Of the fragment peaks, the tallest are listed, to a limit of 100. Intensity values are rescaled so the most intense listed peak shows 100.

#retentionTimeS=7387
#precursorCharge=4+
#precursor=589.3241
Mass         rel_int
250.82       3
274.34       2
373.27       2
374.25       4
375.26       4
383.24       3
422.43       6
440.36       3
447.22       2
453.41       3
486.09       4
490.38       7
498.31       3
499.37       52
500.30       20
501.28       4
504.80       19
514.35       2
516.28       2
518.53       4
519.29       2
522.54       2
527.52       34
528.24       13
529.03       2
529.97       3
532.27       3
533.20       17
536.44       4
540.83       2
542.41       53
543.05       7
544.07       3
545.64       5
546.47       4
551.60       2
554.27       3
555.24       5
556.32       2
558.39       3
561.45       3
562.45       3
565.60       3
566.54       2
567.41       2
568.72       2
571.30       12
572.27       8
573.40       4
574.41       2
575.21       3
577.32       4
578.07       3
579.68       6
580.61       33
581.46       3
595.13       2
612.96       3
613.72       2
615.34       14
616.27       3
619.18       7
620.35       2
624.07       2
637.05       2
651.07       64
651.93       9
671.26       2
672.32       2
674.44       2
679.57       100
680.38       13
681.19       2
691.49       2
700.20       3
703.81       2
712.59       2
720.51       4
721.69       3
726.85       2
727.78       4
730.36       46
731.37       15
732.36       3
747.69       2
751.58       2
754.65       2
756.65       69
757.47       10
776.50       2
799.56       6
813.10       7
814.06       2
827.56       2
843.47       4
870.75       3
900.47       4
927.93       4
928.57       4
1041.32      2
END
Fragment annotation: y_5 = 615.34, y_6 +D = 730.36, y_7 +I = 843.47, y_8 +G = 900.47, y_9++ +P = 499.37, y_10++ +G = 528.24, b_12++ = 651.07, b_13++ +G = 679.57, b_15++ +PG = 756.65, b_15+++ = 504.80, b_16+++ +I = 542.41, y_5 iso1 = 616.27, y_6 iso1 = 731.37
Putative IDs:
1. KLGLVDHLVDPLGPGIDDPEVR: 0.90
Chemical formula: C105H172N28O33 | Matched intensity: 53% | Bonds covered: 6 of 21

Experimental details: The material is from Magallana gigas. The sample: material: gill mitochondria; extract: phosphoprotein-enriched mitochondrial proteins. Digestion was done with trypsin. Fragmentation = CID. Expect fragment mass errors of up to 0.5 m/z.